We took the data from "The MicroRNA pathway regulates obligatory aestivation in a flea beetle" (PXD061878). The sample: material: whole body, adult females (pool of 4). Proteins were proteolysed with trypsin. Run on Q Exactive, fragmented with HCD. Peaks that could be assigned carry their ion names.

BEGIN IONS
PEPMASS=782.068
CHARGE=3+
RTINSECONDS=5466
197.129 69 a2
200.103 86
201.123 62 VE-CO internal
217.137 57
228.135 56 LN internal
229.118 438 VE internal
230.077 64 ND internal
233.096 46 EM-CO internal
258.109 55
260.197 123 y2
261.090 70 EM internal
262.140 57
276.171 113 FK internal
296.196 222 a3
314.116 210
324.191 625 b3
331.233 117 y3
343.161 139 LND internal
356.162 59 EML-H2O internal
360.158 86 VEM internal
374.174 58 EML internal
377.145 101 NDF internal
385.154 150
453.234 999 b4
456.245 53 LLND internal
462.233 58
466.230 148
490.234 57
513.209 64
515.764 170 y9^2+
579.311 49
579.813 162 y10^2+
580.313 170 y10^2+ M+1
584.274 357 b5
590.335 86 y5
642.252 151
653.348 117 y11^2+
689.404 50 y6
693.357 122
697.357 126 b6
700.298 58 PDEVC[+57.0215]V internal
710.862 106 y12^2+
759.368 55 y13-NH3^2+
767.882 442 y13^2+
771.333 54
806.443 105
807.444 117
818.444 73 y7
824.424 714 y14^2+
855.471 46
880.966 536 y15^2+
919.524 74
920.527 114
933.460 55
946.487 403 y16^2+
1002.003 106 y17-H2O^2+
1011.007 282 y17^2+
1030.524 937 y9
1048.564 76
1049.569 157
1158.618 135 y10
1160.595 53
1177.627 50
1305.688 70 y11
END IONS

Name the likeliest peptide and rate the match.
1. [-17.0265]-QLVEMLLNDFKPDEVC[+57.0215]VALK (confidence 99%)